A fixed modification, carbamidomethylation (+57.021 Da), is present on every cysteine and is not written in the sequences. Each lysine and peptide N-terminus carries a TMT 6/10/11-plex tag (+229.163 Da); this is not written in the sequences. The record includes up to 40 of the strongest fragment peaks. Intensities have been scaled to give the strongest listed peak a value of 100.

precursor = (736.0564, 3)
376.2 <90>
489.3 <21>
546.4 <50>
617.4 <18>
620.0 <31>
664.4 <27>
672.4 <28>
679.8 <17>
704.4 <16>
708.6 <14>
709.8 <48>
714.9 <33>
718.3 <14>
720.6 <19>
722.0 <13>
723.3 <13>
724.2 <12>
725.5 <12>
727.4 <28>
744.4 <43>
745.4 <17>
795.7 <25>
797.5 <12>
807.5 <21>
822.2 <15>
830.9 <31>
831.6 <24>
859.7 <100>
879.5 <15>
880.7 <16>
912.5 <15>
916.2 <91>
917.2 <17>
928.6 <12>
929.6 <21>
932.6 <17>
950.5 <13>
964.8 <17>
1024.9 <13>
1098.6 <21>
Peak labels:
b15++ 859.7
b16++ 916.2
y1 376.2
y3 546.4
b5 744.4
b14++ 830.9
b10-H2O++ 620.0
b5-NH3 727.4
b11++ 664.4
b13++ 795.7
b8 1098.6
y2 489.3
y4 617.4
b5 M+1 745.4
b7 912.5
y6 879.5
y7 950.5
Matches:
1. ANTDLPAWSAAM(+15.99)DAGLK - 99%
Modified residues: oxidation on M12; Bonds covered: 9 of 16; Organism: Rattus norvegicus; Observed mass: 2205.147 Da; Order not shown by the fragments: A1-L5, P6-A7, S9-A10, M12-D13

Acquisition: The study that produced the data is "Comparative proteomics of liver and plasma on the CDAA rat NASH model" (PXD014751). Taxonomy: Rattus norvegicus. The digestion used trypsin. Acquired on Orbitrap Fusion Lumos with CID. Expect fragment mass errors of up to 0.5 m/z.